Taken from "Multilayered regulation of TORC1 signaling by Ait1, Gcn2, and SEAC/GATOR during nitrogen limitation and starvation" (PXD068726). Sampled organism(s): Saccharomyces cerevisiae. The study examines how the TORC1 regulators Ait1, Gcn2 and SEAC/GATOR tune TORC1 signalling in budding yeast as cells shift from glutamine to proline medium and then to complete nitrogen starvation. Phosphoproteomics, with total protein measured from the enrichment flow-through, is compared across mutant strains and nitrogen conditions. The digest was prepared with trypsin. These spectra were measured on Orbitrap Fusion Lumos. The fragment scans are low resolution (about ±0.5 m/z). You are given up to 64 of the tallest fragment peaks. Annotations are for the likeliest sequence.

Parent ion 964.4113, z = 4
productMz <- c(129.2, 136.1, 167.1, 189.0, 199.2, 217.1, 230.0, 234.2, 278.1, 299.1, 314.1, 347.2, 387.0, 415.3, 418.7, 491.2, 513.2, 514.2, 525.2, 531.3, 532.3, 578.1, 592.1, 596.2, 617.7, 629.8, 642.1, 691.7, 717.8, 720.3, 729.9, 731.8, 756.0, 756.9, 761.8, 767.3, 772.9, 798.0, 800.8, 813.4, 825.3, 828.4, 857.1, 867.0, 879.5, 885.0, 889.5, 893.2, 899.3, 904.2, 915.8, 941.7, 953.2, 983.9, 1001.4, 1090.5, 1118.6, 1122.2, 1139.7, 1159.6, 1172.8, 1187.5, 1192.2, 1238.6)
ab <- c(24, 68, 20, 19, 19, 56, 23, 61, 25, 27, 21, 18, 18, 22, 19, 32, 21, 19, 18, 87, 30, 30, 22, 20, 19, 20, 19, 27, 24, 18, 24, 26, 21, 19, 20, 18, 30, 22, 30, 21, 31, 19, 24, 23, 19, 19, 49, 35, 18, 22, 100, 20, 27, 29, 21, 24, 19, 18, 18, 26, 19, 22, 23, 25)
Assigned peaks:
234.2	y2 +SK
347.2	y3 +I
531.3	y5 +PS
889.5	y8 +DNE
1238.6	y11 +GYE
217.1	b2 +SE
596.2	b5 +ESY
1187.5	b10
893.2	b16 2+
1172.8	b21 2+
129.2	y1-H2O
199.2	b2-H2O
415.3	b4-H2O
189.0	a2
136.1	imm Y
532.3	y5 isotope
Match: SEESYYAQNDVGQKGEEEQDGESGGYEDNEPSISK [90%]
Modifications: none
Monoisotopic mass: 3853.5835 Da
Matched intensity: 33%
Precursor neutral mass: 3853.616 Da